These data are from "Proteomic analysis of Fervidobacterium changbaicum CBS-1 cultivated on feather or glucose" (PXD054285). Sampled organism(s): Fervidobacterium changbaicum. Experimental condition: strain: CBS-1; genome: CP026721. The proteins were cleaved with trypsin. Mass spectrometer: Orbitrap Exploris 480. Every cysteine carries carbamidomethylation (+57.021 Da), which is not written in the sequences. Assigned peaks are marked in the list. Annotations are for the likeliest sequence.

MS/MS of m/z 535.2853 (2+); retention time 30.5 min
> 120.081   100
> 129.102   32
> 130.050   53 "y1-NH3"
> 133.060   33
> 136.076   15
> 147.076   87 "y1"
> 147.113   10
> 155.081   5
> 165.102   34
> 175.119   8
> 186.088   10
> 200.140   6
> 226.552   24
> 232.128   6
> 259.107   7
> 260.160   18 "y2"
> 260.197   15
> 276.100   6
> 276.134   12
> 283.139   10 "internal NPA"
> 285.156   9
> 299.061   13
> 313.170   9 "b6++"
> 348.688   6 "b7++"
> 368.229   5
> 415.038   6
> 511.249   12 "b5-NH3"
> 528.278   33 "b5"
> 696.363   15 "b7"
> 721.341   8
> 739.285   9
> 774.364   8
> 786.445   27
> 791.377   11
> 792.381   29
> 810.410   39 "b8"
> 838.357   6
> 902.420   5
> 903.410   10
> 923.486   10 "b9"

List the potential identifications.
KLGDNPANIQ (prob. 99%)

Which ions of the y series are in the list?
y1 and y2.

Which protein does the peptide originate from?
Rubrerythrin (CBS1_00155, A0ABX5QPG5), residues 62 to 71.

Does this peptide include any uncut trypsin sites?
The number of missed sites is 1: after K1.